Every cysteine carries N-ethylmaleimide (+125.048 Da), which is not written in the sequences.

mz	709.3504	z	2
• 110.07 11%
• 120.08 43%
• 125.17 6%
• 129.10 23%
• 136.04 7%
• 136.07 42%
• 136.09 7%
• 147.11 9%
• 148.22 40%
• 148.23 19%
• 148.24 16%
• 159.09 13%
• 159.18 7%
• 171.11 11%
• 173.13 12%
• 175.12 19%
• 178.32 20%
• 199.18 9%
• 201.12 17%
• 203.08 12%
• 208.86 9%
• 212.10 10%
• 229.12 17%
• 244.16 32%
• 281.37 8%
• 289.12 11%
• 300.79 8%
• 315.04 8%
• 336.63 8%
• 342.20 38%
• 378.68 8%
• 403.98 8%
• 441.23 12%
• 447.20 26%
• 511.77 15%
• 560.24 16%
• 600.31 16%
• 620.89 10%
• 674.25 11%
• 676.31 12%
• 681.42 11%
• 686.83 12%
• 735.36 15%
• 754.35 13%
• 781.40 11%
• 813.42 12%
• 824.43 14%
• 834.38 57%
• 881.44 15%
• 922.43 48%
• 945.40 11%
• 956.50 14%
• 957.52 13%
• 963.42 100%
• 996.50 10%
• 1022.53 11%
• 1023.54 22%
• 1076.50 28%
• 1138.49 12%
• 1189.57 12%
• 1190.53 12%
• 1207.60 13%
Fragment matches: 159.09 imm W, 175.12 y1, 201.12 a2, 229.12 b2, 342.20 b3, 676.31 y5, 834.38 y7, 945.40 y8-18, 963.42 y8, 1076.50 y9, 1189.57 y10
Best candidate: LDLIEGTDAWER - 99%
Theoretical neutral mass: 1416.6885 Da
Precursor mass error: -1.6 ppm
Explained intensity: 30%
Observed mass: 1416.686 Da
Residues the ladder does not order: L1-D2, G6-T7, D8-E11

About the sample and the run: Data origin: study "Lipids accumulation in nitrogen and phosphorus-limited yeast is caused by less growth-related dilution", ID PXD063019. The study covers Yarrowia lipolytica and Rhodotorula toruloides. Sample details: strain: IFO0880; material: cells; method: label-free data-dependent acquisition, Orbitrap Fusion Lumos. The proteins underwent trypsin digestion. Fragment ions were generated by HCD.